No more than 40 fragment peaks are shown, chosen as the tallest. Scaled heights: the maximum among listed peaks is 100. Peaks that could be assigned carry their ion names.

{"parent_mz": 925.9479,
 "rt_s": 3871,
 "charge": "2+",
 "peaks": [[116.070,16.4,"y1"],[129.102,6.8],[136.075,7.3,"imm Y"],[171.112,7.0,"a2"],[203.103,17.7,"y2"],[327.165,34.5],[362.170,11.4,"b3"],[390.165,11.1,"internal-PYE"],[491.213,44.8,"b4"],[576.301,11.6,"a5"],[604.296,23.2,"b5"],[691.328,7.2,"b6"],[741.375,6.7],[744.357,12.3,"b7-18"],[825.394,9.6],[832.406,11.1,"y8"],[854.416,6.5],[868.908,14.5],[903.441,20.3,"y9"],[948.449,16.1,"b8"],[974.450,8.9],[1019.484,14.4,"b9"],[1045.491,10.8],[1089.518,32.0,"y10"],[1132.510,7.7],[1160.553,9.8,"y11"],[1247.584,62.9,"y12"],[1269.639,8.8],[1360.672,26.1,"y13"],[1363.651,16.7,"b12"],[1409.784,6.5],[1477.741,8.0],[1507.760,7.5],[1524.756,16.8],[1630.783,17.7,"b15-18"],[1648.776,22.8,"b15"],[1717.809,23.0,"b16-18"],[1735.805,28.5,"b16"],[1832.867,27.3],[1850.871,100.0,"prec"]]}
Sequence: TPYEISAWAKTDLGDSP
How sure: 0.99
Elemental formula: C83H123N19O29
Precursor error: +4.2 ppm
Explained intensity: 76%
From protein: Sortilin-related receptor (SORL1, A0AAA9TD06)
Precursor neutral mass: 1849.881 Da

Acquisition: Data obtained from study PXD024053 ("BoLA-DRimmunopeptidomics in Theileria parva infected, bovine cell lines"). The biological material was derived from Bos taurus. The peptides were measured without protease digestion.